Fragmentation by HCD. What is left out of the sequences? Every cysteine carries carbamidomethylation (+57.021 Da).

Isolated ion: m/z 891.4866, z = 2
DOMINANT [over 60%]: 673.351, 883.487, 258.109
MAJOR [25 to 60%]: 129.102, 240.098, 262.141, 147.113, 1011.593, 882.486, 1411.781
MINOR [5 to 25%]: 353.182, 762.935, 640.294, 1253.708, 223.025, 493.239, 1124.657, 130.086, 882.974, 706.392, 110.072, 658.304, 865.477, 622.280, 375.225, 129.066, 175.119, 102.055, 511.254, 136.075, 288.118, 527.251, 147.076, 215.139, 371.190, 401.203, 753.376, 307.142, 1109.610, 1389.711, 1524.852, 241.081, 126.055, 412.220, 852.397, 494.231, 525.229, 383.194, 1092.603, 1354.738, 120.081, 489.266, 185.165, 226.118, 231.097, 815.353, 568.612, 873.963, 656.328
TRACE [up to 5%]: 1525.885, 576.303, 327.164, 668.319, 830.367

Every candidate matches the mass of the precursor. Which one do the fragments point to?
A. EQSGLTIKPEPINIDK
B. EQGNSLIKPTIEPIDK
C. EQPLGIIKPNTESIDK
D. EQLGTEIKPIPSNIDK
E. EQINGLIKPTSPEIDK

(D)

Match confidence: confident
What each peak is: 102.055 a1; 129.102 y1-H2O; 130.086 y1-NH3; 147.113 y1; 231.097 int TE; 240.098 b2-H2O; 241.081 b2-NH3; 258.109 b2; 262.141 y2; 288.118 int GTE; 353.182 b3-H2O; 371.190 b3; 375.225 y3; 401.203 int LGTE; 412.220 int IPSN; 489.266 y4; 511.254 b5-H2O; 576.303 y5; 640.294 b6-H2O; 656.328 y6-NH3; 658.304 b6; 673.351 y6; 706.392 y13²⁺; 753.376 b7-H2O; 762.935 y14²⁺; 865.477 y8-H2O; 882.486 precursor-H2O²⁺; 882.974 precursor-NH3²⁺; 883.487 y8; 1011.593 y9; 1092.603 b10-NH3; 1109.610 b10; 1124.657 y10; 1253.708 y11; 1354.738 y12; 1389.711 b13-H2O; 1411.781 y13; 1524.852 y14